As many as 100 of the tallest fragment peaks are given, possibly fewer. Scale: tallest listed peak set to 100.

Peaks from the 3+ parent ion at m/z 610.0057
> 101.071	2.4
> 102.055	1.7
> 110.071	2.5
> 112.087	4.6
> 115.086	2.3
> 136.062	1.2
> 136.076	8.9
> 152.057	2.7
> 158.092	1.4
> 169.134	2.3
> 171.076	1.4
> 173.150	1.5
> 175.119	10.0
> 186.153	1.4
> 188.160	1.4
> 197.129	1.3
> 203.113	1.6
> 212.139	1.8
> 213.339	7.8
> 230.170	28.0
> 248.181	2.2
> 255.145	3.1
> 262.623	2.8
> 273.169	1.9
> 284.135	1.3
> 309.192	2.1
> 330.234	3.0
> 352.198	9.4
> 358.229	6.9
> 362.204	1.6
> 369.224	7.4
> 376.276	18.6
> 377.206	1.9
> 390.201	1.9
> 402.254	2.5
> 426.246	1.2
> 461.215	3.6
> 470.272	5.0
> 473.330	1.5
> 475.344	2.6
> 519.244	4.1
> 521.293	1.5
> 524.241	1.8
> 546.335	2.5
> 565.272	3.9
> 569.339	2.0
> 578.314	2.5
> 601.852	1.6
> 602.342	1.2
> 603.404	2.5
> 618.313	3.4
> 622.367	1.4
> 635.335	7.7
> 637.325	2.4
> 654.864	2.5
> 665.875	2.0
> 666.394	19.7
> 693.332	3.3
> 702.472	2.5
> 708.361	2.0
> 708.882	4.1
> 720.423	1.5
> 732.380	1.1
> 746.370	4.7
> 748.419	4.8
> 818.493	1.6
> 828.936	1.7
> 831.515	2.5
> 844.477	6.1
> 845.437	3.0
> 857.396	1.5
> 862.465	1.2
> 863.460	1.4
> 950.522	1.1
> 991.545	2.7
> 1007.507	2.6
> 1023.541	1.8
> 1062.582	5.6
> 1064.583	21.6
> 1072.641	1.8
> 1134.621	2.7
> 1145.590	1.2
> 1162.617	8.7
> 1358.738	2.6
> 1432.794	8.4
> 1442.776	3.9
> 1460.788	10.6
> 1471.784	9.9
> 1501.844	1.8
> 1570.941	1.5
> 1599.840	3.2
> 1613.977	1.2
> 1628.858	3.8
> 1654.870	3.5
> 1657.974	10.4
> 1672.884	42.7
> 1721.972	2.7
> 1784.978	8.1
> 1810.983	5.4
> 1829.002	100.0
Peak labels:
175.12 → y1 +R
369.22 → y3 +PP
470.27 → y4 +T
569.34 → y5 +V
666.39 → y6 +P
358.23 → b1 +(tmt)-Q
521.29 → b2 +Y
578.31 → b3 +G
635.34 → b4 +G
748.42 → b5 +L
862.47 → b6 +N
1162.62 → b9 +SGR
1358.74 → b11 +PV
158.09 → y1-NH3
255.15 → y2-NH3
352.20 → y3-NH3
1062.58 → y10-H2O
618.31 → b4-NH3
845.44 → b6-NH3
1145.59 → b9-NH3
330.23 → a1
720.42 → a5
1134.62 → a9
101.07 → Imm-Q
112.09 → Imm-R-NH3
136.08 → Imm-Y
230.17 → cleaved tag
Sequences that fit:
1. (tmt)-QYGGLNSGRPVTPPR 0.99
PTMs: a TMT 6/10/11-plex tag on the N-terminus; Error: -0.1 ppm; Matched intensity: 29%; Cleavages seen: 11 of 14; Protein: Serine/threonine-protein phosphatase PP1-beta catalytic subunit (PPP1CB, P62140); Species: Homo sapiens; Specificity: one end was not made by the enzyme; Order taken from the database: S7-R9

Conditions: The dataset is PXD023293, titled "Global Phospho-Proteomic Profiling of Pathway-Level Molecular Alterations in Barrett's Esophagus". The material is from Homo sapiens. Experimental condition: material: esophageal biopsy; multiplexed: Barrett's esophagus, paired adjacent normal and non-Barrett's control biopsies. Proteins were subjected to digestion with trypsin. Spectrometer: Q Exactive HF-X. Fragments with a clear isotope pattern were recalculated as singly charged ions.